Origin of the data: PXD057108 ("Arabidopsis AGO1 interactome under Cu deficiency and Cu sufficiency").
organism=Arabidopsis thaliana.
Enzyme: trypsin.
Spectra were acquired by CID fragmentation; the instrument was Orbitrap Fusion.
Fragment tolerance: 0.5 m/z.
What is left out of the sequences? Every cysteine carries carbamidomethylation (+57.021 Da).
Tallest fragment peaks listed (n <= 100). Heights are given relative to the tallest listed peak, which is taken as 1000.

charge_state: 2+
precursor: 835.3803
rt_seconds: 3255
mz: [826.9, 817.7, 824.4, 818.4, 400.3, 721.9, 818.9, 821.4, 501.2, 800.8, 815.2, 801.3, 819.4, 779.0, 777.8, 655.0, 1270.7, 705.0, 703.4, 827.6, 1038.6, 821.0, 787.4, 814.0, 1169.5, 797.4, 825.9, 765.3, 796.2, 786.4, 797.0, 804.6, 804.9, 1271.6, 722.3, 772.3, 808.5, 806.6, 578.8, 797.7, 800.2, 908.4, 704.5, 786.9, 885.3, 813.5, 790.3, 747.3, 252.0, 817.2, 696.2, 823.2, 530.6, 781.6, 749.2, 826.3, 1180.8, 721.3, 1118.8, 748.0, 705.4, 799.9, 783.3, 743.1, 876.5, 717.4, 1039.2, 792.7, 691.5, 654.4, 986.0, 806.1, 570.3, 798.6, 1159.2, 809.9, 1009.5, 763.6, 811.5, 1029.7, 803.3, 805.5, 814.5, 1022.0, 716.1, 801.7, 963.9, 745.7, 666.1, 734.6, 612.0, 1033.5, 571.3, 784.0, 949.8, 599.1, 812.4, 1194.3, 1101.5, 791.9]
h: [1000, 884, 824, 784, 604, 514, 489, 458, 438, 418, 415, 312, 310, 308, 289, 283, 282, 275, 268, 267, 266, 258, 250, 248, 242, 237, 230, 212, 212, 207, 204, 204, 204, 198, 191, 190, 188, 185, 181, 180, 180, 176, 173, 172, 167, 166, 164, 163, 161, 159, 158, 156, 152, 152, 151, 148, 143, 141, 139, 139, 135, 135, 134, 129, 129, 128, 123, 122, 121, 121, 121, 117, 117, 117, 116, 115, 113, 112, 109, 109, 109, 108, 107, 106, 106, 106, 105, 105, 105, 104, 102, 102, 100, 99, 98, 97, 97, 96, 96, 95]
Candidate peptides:
#1 (-17.03)-QNSSFSSYGDLTPQR - 90%
Mods: cyclisation to pyroglutamate on the N-terminus
Calculated monoisotopic mass: 1668.7380 Da
Mass error: +4.8 ppm
Matched intensity: 11%
Order taken from the database: Q1-S7, G9-L11, T12-R15
Explained peaks: 501.2 y4, 786.4 y7, 721.3 b7, 1169.5 b11, 703.4 b7-H2O, 400.3 y3 or b4, 1270.7 y11 or b12, 826.3 precursor-H2O²⁺